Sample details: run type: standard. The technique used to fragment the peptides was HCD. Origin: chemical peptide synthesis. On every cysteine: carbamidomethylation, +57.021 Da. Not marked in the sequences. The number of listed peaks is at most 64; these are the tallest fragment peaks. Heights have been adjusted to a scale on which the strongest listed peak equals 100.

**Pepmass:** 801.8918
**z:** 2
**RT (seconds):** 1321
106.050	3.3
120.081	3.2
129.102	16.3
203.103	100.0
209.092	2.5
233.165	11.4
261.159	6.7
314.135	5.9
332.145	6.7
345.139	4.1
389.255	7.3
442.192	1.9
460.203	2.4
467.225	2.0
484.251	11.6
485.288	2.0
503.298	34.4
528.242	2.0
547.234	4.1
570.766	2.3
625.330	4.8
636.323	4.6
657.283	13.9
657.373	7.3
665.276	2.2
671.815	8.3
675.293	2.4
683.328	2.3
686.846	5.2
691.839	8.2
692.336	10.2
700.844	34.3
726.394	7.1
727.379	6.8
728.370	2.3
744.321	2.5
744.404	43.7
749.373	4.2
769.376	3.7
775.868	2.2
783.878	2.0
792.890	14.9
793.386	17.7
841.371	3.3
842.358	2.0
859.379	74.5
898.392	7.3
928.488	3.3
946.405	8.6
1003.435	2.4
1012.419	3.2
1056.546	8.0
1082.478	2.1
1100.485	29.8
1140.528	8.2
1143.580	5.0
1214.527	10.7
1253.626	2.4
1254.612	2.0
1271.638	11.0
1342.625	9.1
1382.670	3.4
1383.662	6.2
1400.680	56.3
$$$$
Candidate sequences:
- FIKNPGSPSQSQEPS (prob. 99%)
Elemental formula: C69H107N19O25; Calculated monoisotopic mass: 1601.7686 Da; Explained intensity: 89%; Bond coverage: 12 of 14; Order not fixed by the main ion series: F1-I2, P8-S9
Fragment assignments: y1 106.05; immonium F 120.08; y2 203.10; a2 233.17; b2 261.16; y3-H2O 314.14; y3 332.15; SQE internal 345.14; b3 389.26; y4-H2O 442.19; y4 460.20; b4-H2O 485.29; b4 503.30; PSQSQ internal 528.24; y5 547.23; b12(2+) 636.32; y6-H2O 657.28; b6 657.37; y13(2+) 671.82; y6 675.29; b13-H2O(2+) 691.84; b13-NH3(2+) 692.34; b13(2+) 700.84; b7-H2O 726.39; b7-NH3 727.38; y7-H2O 744.32; b7 744.40; b14(2+) 749.37; precursor-H2O(2+) 792.89; precursor-NH3(2+) 793.39; y8-H2O 841.37; y8-NH3 842.36; y8 859.38; b9 928.49; y9 946.41; y10 1003.44; b10 1056.55; y11-H2O 1082.48; y11 1100.49; b11 1143.58; y12 1214.53; b12-H2O 1253.63; b12-NH3 1254.61; b12 1271.64; y13 1342.63; b13-H2O 1382.67; b13-NH3 1383.66; b13 1400.68